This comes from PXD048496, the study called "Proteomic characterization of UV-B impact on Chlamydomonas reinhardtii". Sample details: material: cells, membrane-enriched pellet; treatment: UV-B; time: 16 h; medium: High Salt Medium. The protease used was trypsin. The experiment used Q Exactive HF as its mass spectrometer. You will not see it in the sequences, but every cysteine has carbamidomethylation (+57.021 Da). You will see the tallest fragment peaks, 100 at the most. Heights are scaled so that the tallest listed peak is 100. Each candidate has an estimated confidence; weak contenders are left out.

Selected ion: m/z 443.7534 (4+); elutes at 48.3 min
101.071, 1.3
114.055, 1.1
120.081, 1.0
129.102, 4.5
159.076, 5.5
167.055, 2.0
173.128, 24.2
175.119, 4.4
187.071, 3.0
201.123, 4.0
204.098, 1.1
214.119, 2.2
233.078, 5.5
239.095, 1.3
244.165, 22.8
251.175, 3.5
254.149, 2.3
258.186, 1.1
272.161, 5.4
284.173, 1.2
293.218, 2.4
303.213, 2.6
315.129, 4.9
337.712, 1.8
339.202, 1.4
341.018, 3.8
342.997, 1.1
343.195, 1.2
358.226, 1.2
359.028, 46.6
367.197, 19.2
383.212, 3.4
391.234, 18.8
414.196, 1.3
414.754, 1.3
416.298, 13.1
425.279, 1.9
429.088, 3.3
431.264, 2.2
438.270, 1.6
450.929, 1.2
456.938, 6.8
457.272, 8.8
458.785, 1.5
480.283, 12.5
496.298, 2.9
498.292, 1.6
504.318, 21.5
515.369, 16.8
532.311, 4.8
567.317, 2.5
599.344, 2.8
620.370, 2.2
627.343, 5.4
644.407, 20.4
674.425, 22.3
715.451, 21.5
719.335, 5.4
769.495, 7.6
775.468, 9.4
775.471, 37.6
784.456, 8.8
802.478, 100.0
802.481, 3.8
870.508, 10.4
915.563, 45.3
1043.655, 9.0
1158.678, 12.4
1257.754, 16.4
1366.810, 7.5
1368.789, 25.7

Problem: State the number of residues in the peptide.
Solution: Residues: 16.

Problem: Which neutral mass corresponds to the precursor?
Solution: 1770.984 Da, which is the difference m/z − 1.00728 multiplied by 4.

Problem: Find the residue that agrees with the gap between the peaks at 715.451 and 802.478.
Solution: The match is serine (S): gap 87.027, residue mass 87.032.

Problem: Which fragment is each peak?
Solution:
mz,ion
175.12,y1 +R
303.21,y2 +K
416.30,y3 +L
515.37,y4 +V
258.19,y4^2
644.41,y5 +E
715.45,y6 +A
358.23,y6^2
802.48,y7 +S
915.56,y8 +I
1043.66,y9 +K
1158.68,y10 +D
1257.75,y11 +V
201.12,b2 +SL
784.46,y7-H2O
620.37,y11-H2O^2
1368.79,y12-NH3
173.13,a2
159.08,internal SA
187.07,internal DA
254.15,internal ISA-H2O
272.16,internal ISA
315.13,internal DAQ
343.20,internal VDK
414.20,internal DAQV
101.07,immonium Q

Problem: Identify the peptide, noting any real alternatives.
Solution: SLDAQVDKISAEVLKR
Probability correct: 98%
Competing matches: nothing close

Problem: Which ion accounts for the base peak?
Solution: The ion y7 gives the peak at m/z 802.478; it corresponds to the last 7 residues (SAEVLKR), charge 1+.